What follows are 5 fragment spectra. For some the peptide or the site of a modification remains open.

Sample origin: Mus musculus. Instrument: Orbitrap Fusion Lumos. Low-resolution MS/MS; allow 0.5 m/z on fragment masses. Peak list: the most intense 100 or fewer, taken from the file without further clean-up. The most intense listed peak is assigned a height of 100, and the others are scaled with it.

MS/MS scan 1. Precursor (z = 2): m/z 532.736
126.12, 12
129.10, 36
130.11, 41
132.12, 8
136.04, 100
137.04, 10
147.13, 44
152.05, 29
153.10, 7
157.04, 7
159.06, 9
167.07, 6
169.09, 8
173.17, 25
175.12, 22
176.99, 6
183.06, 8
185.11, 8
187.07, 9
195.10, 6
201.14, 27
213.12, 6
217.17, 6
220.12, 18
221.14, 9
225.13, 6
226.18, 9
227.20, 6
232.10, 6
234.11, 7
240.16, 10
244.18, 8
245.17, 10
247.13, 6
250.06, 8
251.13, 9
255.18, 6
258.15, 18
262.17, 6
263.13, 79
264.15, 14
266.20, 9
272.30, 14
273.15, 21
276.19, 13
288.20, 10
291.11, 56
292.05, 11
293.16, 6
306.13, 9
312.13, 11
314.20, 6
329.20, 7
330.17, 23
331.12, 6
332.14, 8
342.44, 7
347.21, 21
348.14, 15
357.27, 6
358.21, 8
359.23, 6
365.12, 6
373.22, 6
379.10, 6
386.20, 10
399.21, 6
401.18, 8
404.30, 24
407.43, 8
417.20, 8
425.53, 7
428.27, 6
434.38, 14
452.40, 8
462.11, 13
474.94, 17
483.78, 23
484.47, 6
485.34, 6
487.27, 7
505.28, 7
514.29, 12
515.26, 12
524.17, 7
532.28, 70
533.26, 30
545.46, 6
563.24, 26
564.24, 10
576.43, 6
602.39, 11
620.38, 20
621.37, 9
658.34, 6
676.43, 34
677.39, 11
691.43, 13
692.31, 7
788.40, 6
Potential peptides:
- QFT[+79.9663]SSSSIK | 0.55
- QFTS[+79.9663]SSSIK | 0.20
- QFTSS[+79.9663]SSIK | 0.15
Positional isomers that this scan does not fully resolve.
Peak identities, taking the likeliest candidate: y1-18 = 129.10 | y1 = 147.13 | b2-18 = 258.15 | b2 = 276.19 | y3-18 = 329.20 | y3-17 = 330.17 | y3 = 347.21 | y4-17 = 417.20 | y4 = 434.38 | parent-98^2+ = 483.78 | b6-98 = 620.38 | b6-98 13C = 621.37 | y7-98 = 691.43 | y7-98 13C = 692.31

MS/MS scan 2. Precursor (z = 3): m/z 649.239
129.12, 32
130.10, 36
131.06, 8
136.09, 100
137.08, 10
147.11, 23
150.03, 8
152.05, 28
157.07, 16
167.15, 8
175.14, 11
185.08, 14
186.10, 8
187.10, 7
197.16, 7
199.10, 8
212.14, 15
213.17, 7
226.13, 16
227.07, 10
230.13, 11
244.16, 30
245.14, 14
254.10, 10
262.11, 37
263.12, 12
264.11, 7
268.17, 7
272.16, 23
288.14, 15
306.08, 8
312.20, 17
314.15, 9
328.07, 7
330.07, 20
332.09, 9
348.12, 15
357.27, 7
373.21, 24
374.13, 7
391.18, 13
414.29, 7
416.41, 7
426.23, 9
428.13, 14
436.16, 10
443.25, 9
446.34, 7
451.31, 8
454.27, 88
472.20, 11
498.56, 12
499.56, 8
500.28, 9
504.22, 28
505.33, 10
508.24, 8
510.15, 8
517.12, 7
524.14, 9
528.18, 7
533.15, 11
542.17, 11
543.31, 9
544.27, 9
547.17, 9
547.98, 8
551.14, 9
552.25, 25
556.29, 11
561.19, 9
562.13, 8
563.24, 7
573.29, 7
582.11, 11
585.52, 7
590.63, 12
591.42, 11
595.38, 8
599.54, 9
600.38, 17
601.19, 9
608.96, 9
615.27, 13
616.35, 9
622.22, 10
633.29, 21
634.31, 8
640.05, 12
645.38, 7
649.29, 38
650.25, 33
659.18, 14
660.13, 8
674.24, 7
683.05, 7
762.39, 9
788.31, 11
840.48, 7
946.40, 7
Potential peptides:
- KTS[+79.9663]FDENDS[+79.9663]EELEDK | 0.90
- KT[+79.9663]SFDENDS[+79.9663]EELEDK | 0.10
Positional isomers that this scan does not fully resolve.
Peak identities, taking the likeliest candidate: y1-18 = 129.12 | y1-17 = 130.10 | y1 = 147.11 | b3-98^2+ = 150.03 | b3^2+ = 199.10 | b2-18 = 212.14 | b2 = 230.13 | y2 = 262.11 | b5^2+ = 330.07 | y3 = 391.18 | y7-98^2+ = 416.41 | b4-98 = 446.34 | y4 = 504.22 | y4 13C = 505.33 | b4 = 544.27 | y10-98^2+ = 595.38 | y5-18 = 615.27 | y5 = 633.29 | y5 13C = 634.31 | b5 = 659.18 | y6 = 762.39 | b6 = 788.31 | y8-98 = 946.40

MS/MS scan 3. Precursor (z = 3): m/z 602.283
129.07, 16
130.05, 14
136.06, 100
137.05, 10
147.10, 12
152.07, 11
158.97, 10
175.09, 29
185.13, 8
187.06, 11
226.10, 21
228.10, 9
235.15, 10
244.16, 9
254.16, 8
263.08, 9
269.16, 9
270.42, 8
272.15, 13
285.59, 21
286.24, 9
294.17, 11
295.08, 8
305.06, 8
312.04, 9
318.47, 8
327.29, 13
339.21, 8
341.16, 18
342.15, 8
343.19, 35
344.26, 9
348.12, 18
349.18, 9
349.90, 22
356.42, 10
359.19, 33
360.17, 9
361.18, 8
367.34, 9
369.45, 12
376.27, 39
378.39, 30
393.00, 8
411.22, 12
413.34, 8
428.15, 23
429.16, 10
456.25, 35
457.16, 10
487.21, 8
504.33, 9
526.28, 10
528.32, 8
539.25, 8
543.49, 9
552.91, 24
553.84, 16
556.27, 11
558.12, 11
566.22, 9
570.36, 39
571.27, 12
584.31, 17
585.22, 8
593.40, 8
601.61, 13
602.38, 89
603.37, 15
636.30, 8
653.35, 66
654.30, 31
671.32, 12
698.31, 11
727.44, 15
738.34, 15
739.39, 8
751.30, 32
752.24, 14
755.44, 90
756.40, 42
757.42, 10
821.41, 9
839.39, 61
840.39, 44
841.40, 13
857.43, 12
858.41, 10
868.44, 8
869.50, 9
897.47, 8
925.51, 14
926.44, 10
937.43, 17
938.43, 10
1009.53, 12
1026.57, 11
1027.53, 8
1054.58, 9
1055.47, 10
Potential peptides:
- RADLNQGIGEPQS[+79.9663]PSR | 0.85
- RADLNQGIGEPQSPS[+79.9663]R | 0.15
Positional isomers that this scan does not fully resolve.
Peak identities, taking the likeliest candidate: y1 = 175.09 | b2 = 228.10 | y2-18 = 244.16 | y3-18 = 341.16 | b3 = 343.19 | b6^2+ = 349.90 | y3 = 359.19 | y3 13C = 360.17 | y6^2+ = 376.27 | b7^2+ = 378.39 | b4 = 456.25 | b4 13C = 457.16 | y5-98 = 556.27 | b5 = 570.36 | b5 13C = 571.27 | y5-18 = 636.30 | y6-98 = 653.35 | y5 = 654.30 | b6 = 698.31 | a7 = 727.44 | b7-17 = 738.34 | b7-17 13C = 739.39 | y6 = 751.30 | y6 13C = 752.24 | b7 = 755.44 | b7 13C = 756.40 | y8-98 = 839.39 | b8 = 868.44 | a9 = 897.47 | b9 = 925.51 | b9 13C = 926.44 | y8 = 937.43 | y8 13C = 938.43 | y10-98 = 1009.53 | b10 = 1054.58

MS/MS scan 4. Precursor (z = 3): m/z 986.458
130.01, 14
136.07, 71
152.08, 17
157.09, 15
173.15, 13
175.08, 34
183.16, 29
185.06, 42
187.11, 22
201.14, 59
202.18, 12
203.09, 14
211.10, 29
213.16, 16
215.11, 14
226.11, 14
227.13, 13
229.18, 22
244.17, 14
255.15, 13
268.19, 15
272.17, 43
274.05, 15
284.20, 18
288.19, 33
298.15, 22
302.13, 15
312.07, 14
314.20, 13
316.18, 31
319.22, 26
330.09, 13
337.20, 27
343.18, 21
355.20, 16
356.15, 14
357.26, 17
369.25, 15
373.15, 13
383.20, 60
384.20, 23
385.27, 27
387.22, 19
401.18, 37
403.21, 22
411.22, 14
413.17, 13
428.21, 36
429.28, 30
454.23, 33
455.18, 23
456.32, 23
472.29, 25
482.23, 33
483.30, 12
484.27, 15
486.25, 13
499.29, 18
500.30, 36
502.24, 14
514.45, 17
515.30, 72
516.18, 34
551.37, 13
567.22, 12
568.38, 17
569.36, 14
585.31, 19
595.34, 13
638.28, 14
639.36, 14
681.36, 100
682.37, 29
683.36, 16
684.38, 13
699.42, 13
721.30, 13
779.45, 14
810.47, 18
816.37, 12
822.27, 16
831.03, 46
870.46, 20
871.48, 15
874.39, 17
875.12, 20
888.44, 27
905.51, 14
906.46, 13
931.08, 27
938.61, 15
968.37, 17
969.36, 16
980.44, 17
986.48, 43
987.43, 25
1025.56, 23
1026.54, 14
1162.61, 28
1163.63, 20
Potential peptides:
- EVGDVIALSDISPSGAADHSQEPS[+79.9663]PVGSR | 0.85
- EVGDVIALSDISPSGAADHS[+79.9663]QEPSPVGSR | 0.10
Positional isomers that this scan does not fully resolve.
Peak identities, taking the likeliest candidate: y1-18 = 157.09 | y1 = 175.08 | a2 = 201.14 | b2-18 = 211.10 | b2 = 229.18 | y2-18 = 244.17 | b3-18 = 268.19 | y3 = 319.22 | b4-18 = 383.20 | b4 = 401.18 | b5-18 = 482.23 | b5-18 13C = 483.30 | b5 = 500.30 | y5 = 515.30 | y5 13C = 516.18 | b6-18 = 595.34 | y7-98 = 681.36 | y7 or b8-18 = 779.45 | y8-98 = 810.47 | y17-98^2+ or y16^2+ = 831.03 | y10-98 or b21^2+ = 1025.56 | y11-98 = 1162.61 | y11-98 13C = 1163.63

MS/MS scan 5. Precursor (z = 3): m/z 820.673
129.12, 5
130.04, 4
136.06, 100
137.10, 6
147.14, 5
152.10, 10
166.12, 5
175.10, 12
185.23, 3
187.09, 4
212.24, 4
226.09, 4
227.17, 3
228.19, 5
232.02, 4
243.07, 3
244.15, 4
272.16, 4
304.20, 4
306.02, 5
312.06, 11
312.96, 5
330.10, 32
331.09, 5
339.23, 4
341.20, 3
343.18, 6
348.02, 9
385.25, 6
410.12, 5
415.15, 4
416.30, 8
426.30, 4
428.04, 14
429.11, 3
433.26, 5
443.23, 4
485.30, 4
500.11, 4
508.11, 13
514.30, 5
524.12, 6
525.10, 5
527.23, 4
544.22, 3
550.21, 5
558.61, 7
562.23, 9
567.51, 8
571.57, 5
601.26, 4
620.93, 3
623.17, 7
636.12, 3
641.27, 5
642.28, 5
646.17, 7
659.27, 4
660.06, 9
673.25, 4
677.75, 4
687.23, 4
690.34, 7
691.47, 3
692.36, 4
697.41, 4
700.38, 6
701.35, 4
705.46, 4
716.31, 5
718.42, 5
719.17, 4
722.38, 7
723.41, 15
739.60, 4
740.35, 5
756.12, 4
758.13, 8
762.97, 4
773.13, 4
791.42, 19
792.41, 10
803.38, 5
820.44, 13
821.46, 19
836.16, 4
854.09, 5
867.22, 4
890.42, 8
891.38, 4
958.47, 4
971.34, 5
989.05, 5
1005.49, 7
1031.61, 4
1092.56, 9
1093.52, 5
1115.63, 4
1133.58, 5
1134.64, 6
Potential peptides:
- LNQSGASVGT[+79.9663]DEESDVTQEEER | 0.70
- LNQSGASVGTDEES[+79.9663]DVTQEEER | 0.20
- LNQSGAS[+79.9663]VGTDEESDVTQEEER | 0.05
Positional isomers that this scan does not fully resolve.
Peak identities, taking the likeliest candidate: y1 = 175.10 | b2 = 228.19 | y2 = 304.20 | b3-17 = 339.23 | y3 = 433.26 | b4 = 443.23 | y4-18 = 544.22 | y4 = 562.23 | b7-17 = 641.27 | y5 = 690.34 | y5 13C = 691.47 | b8-17 = 740.35 | y6 = 791.42 | y6 13C = 792.41 | y14-98^2+ = 803.38 | y7 = 890.42 | y7 13C = 891.38 | y8 = 1005.49 | y9 = 1092.56 | y9 13C = 1093.52